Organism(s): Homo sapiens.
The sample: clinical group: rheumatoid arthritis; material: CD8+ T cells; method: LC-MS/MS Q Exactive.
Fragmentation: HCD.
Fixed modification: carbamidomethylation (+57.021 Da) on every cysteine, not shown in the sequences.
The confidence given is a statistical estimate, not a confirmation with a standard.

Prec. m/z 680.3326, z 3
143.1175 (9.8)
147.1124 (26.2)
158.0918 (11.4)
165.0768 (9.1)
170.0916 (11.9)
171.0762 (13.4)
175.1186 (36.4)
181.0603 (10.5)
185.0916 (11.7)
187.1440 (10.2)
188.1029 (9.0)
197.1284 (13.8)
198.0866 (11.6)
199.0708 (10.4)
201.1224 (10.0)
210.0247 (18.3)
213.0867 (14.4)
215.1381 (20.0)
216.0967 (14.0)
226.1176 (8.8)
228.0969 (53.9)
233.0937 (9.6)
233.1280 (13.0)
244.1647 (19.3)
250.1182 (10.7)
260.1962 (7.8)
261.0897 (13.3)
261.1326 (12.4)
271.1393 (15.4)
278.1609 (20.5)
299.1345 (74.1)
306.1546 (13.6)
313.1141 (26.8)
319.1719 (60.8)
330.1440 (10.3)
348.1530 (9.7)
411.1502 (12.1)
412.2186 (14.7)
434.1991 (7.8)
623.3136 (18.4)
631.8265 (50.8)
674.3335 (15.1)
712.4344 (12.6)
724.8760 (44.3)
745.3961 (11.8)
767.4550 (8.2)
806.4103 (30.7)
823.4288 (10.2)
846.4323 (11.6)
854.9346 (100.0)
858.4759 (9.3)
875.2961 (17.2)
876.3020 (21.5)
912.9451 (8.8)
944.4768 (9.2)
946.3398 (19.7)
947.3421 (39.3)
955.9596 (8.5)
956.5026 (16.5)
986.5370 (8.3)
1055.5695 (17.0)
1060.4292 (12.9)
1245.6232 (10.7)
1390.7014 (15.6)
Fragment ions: 175.1186 y1 +R | 319.1719 y3 +GS | 434.1991 y4 +D | 823.4288 y7 +YLI | 412.2186 y7++ | 631.8265 y11++ | 724.8760 y13++ +SV | 806.4103 y14++ +Y | 854.9346 y15++ +P | 955.9596 y17++ +SD | 216.0967 b2 +QS | 158.0918 y1-NH3 | 1245.6232 y11-NH3 | 623.3136 y11-NH3++ | 198.0866 b2-H2O | 199.0708 b2-NH3 | 313.1141 b3-H2O | 411.1502 b4-NH3 | 188.1029 a2 | 674.3335 parent-H2O+++ | 185.0916 int. DP-CO | 197.1284 int. VP | 213.0867 int. DP | 330.1440 int. PYS-H2O | 348.1530 int. PYS
Rank 1: QSDPYSVPARDYLIDGSR (confidence 99%)
Elemental formula: C88H135N25O31 | Calculated mass: 2037.9756 Da | Share of listed intensity explained: 46% | Backbone bonds with an ion: 10 of 17 | Protein: Vinculin (VCL, P18206) | Protein positions: 96-113 | Organism: Homo sapiens